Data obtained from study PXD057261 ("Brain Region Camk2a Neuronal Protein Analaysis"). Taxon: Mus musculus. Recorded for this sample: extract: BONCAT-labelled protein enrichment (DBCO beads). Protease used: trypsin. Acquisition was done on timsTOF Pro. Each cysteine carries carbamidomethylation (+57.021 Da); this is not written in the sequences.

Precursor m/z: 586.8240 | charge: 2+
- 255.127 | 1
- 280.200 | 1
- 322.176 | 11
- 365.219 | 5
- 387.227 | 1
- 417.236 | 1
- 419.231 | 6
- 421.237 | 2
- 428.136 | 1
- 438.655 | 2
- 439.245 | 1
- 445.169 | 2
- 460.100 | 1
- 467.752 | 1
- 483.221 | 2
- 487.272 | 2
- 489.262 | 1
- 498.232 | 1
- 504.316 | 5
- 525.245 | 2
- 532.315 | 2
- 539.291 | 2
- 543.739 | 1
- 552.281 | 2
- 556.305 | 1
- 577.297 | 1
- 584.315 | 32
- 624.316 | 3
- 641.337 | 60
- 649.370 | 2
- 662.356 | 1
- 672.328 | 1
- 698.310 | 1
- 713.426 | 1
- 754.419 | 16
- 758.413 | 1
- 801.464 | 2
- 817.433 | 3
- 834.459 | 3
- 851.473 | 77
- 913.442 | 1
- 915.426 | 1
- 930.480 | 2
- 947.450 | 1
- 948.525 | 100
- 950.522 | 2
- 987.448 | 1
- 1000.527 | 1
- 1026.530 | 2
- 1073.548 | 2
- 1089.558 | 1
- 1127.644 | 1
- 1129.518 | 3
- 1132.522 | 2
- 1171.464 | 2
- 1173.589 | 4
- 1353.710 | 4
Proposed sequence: [Gln->pyro-Glu]-QLPPLGPTNPR [almost certain]
Modifications: cyclisation to pyroglutamate on the N-terminus
Molecular formula: C53H85N15O15
Monoisotopic mass: 1171.6350 Da
Mass error: -1.3 ppm
Intensity explained: 81%
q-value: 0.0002
Taxon: Mus musculus
Precursor neutral mass: 1171.633 Da
What each peak is:
584.315 → y5
641.337 → y6
754.419 → y7
851.473 → y8
948.525 → y9
322.176 → b3
419.231 → b4
532.315 → b5
624.316 → y6-NH3
417.236 → y8-H2O++
504.316 → a5
365.219 → internal PPLG